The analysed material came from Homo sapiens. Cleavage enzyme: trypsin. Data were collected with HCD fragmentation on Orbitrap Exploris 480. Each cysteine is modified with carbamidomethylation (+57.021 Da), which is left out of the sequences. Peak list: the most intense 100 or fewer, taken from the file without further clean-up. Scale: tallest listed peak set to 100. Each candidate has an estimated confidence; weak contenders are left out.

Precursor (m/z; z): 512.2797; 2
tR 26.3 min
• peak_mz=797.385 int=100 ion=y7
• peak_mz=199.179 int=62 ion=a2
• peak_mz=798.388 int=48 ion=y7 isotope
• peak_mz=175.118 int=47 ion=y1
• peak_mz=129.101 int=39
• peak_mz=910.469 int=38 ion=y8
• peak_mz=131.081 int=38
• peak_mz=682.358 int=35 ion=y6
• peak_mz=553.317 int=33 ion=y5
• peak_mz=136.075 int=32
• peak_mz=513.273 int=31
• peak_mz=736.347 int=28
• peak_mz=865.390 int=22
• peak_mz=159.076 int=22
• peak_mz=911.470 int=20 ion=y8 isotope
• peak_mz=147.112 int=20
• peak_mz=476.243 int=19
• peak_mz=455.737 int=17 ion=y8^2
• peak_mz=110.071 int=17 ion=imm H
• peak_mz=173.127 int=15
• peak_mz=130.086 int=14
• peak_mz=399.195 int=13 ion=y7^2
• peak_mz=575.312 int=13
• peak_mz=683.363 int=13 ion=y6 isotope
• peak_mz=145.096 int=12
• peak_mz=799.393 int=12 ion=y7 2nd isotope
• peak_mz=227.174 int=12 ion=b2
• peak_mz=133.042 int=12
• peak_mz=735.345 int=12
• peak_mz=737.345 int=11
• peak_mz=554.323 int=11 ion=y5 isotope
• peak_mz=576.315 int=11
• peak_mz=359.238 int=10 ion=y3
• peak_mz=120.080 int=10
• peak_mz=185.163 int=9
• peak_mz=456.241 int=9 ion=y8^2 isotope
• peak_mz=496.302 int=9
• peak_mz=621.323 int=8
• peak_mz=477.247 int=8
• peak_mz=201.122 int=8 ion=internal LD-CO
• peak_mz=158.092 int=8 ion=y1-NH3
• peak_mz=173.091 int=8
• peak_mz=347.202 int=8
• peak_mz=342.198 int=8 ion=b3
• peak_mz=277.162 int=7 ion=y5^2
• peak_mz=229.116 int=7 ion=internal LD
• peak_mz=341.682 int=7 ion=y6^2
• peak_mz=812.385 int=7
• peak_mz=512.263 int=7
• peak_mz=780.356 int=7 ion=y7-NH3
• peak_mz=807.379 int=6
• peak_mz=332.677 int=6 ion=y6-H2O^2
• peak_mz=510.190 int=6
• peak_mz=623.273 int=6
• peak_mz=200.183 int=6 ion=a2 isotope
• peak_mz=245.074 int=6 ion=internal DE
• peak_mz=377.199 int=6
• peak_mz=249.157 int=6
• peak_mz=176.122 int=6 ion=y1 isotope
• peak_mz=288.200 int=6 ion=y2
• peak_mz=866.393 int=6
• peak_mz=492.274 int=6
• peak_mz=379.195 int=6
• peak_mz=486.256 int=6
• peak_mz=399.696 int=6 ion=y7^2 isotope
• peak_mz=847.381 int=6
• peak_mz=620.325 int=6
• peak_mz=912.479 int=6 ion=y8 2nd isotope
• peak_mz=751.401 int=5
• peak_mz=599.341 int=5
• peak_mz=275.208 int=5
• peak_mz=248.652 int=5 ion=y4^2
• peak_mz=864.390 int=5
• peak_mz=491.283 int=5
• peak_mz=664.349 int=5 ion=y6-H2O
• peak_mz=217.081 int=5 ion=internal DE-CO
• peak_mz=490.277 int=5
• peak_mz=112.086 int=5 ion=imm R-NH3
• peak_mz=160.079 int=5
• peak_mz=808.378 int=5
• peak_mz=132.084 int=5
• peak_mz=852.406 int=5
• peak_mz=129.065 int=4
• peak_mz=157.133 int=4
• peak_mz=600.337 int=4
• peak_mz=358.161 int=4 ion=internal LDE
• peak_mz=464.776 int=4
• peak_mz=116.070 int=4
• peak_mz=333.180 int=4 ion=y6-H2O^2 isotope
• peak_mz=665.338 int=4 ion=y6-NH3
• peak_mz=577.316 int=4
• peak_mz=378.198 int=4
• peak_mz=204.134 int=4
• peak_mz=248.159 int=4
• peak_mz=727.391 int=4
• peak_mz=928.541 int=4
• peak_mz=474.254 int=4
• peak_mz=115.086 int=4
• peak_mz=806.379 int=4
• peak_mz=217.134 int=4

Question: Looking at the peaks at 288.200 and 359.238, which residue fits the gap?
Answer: The interval measures 71.038 and matches alanine (A), residue mass 71.037.

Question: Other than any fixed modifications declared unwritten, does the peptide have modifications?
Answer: No modifications to list.

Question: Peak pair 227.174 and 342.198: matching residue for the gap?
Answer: Observed difference: 115.024. Matching residue: aspartate (D). Residue mass: 115.027.

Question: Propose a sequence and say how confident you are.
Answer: ILDEGHAIR
Conf.: confident

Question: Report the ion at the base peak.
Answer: m/z 797.385 is assigned as y7, that is, the last 7 residues (DEGHAIR), charge 1+.

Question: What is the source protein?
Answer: Helicase-like transcription factor (HLTF, Q14527), residues 555 to 563.